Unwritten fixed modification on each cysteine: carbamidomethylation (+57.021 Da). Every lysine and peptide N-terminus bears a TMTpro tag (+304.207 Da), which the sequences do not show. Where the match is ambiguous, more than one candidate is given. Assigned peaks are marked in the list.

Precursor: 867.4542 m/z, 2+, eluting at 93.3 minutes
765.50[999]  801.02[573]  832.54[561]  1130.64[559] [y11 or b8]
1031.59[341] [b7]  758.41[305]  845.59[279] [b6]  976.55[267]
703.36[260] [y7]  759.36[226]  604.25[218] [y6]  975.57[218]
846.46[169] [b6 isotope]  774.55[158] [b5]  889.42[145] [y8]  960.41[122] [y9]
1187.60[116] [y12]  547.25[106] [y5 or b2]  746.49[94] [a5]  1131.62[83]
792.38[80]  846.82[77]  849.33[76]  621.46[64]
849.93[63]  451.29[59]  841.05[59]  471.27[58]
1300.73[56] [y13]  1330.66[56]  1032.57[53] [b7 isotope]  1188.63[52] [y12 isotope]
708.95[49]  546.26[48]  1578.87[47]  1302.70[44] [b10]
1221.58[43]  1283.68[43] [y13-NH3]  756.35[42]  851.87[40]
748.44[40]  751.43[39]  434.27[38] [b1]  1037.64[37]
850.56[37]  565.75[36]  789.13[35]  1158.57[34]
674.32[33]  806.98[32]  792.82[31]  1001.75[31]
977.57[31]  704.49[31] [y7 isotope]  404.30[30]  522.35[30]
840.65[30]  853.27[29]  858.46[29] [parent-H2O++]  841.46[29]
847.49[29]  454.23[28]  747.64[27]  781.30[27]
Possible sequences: {"EIGGIAWVGDNLAD": "99%"}
PTMs: only the fixed ones
Chemical formula: C71[13C]7H121N17[15N]2O25
Theoretical neutral mass: 1732.8957 Da
Protein: Monooxygenase (KY5_6676, A0A291QJQ1)
Stretches of unproven order: G3-I5, G9-D10, N11-D14

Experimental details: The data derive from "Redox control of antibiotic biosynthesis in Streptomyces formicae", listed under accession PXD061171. The specimen is from Streptomyces formicae. Conditions of this sample: material: whole-cell biomass; medium: SFM agar; time: 5 days growth. Peptides were generated by digestion with trypsin. MS/MS on Orbitrap Eclipse, fragmentation by CID. Fragments were measured at unit resolution, so match them within 0.5 m/z.